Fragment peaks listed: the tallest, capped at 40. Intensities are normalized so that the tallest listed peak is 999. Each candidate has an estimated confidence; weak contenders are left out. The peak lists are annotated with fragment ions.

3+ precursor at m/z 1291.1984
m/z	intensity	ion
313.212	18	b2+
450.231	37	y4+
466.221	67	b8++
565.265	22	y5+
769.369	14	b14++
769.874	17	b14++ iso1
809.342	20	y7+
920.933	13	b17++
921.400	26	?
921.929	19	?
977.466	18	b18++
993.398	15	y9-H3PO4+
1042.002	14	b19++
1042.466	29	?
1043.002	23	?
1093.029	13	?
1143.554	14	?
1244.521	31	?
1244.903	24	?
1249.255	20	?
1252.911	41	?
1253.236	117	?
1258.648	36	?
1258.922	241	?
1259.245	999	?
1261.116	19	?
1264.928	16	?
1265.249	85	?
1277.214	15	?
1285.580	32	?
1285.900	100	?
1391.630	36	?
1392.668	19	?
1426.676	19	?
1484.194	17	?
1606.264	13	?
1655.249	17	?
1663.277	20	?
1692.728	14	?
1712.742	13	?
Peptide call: RREPGGYDSSSTLMSSELETTSFFDS(+79.97)DEDDSTSR - 0.45 or RREPGGYDSSSTLMSSELETTS(+79.97)FFDSDEDDSTSR - 0.10 or something else - 0.45
Positional isomers that this scan does not fully resolve.
Neutral mass: 3870.573 Da

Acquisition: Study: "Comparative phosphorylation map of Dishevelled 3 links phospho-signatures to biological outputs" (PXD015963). The sample was taken from Homo sapiens. Sample details: strain: HEK293T; material: cells, anti-FLAG immunoprecipitate (DVL3 gel band); genotype: FLAG-DVL3 overexpression; treatment: CK2α co-expression; extract: TiO2 phosphopeptide enrichment. For digestion, trypsin was used. Instrument and fragmentation method: LTQ Orbitrap Elite, HCD.